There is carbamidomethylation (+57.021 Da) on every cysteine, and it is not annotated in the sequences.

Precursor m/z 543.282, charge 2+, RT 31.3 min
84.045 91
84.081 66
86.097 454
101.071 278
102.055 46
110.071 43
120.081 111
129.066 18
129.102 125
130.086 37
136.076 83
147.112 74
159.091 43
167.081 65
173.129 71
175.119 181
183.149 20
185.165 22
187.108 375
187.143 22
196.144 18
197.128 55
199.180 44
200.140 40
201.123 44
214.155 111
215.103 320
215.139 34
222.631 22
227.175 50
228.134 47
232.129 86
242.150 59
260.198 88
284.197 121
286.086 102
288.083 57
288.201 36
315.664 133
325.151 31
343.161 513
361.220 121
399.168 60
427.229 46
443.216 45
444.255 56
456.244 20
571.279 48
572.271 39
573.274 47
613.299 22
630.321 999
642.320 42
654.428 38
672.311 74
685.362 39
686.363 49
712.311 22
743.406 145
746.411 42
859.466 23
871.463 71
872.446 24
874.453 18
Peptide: DVQIPGDVSR (high, 99%)
Modified residues: none; Chemical formula: C45H76N14O17; Theoretical neutral mass: 1084.5513 Da; Matched intensity: 64%; Bond coverage: 5 of 9; Protein: Uncharacterized protein (PSYICH_LOCUS5299, A0A9P0CQF9); Protein positions: 23-32; Measured neutral mass: 1084.549 Da
Ion assignments:
84.045 91 imm Q-NH3
84.081 66 none
86.097 454 imm L/I
101.071 278 imm Q
102.055 46 none
110.071 43 none
120.081 111 none
129.066 18 none
129.102 125 none
130.086 37 none
136.076 83 none
147.112 74 none
159.091 43 none
167.081 65 none
173.129 71 none
175.119 181 y1
183.149 20 none
185.165 22 none
187.108 375 a2
187.143 22 none
196.144 18 none
197.128 55 none
199.180 44 none
200.140 40 int(VQ-CO)
201.123 44 none
214.155 111 int(QI-CO)
215.103 320 b2
215.139 34 none
222.631 22 none
227.175 50 none
228.134 47 int(VQ)
232.129 86 none
242.150 59 int(QI)
260.198 88 none
284.197 121 none
286.086 102 none
288.083 57 none
288.201 36 none
315.664 133 y6++
325.151 31 b3-H2O
343.161 513 b3
361.220 121 y3
399.168 60 none
427.229 46 y8-H2O++
443.216 45 none
444.255 56 none
456.244 20 b4
571.279 48 none
572.271 39 none
573.274 47 none
613.299 22 y6-NH3
630.321 999 y6
642.320 42 none
654.428 38 none
672.311 74 none
685.362 39 none
686.363 49 none
712.311 22 none
743.406 145 y7
746.411 42 none
859.466 23 none
871.463 71 y8
872.446 24 none
874.453 18 none

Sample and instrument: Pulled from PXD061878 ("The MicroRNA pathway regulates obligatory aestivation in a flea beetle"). Taxon: Psylliodes chrysocephalus. Conditions of this sample: material: whole body, adult females (pool of 4). For digestion, trypsin was used. Acquired on Q Exactive with HCD.